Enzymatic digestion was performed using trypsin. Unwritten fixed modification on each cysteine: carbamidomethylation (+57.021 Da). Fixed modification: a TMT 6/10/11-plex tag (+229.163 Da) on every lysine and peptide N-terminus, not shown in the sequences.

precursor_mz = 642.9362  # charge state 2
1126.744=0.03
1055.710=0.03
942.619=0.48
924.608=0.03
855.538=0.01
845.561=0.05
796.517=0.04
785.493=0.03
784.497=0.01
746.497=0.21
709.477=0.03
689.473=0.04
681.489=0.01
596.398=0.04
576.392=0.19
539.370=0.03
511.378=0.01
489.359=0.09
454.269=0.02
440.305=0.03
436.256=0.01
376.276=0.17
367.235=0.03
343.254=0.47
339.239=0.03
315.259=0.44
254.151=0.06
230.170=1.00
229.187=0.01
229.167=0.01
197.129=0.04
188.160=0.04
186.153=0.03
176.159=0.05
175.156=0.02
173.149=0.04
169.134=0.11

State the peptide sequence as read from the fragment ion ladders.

With a charge of 2+, the precursor at m/z 642.9362 amounts to 1283.858 Da as a neutral molecule.

y series from the C-terminal end, starting value H2O + H+ (19.018):
y1 376.276: +357.258 = K(+229.16)
y2 489.359: +113.083 = L/I
y3 576.392: +87.033 = S
y4 689.473: +113.081 = L/I
y5 746.497: +57.024 = G
y6 845.561: +99.064 = V
y7 942.619: +97.058 = P
Delta mass, final y ion to intact peptide (MH+): 342.25 = L/I with the terminal +229.16

b series read N-terminus first; origin at a proton (1.007):
b1 343.254: +342.247 = L/I with the terminal +229.16
b2 440.305: +97.051 = P
b3 539.370: +99.065 = V
b4 596.398: +57.028 = G
b5 709.477: +113.079 = L/I
b6 796.517: +87.040 = S
Mass difference, last b ion to MH+ minus H2O: 470.34 = perhaps K(+229.16) + L/I (order unknown)

We match the spectrum to LPVGLSLK, calculated mass 1283.858 Da. Caveat: nothing in these steps tells L from I.

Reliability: confident, 99%
Annotation: 376.276: y(1), 489.359: y(2), 576.392: y(3), 689.473: y(4), 746.497: y(5), 845.561: y(6), 942.619: y(7), 343.254: b(1), 440.305: b(2), 539.370: b(3), 596.398: b(4), 709.477: b(5), 796.517: b(6), 924.608: y(7)-H2O, 315.259: a(1), 511.378: a(3), 681.489: a(5), 169.134: int(PV-CO), 197.129: int(PV), 254.151: int(PVG), 367.235: int(PVGL), 454.269: int(PVGLS), 230.170: tag ion